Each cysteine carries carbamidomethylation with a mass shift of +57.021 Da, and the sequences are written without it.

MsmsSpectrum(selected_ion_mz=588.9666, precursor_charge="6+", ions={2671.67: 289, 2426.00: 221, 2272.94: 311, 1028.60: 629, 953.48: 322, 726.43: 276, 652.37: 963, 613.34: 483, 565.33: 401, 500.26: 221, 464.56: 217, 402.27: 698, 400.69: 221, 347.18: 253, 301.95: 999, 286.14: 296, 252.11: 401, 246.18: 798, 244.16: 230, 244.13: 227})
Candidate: HNLPHNSLNFVFHGGSGSTAQEIKDSVSYGVVK at M+3 (confidence 55%)
Peak identities:
mz,ion
246.18,y2+
252.11,b2+
347.18,b3-H2O+
400.69,b7++
402.27,y4+
565.33,y5+
652.37,y6+

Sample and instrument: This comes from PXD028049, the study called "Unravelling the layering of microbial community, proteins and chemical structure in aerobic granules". Experimental condition: organism: microbial community (aerobic granular sludge); extract: cation exchange resin layer extraction, protein. Protease for the digest: trypsin. MS/MS acquired on Q Exactive HF.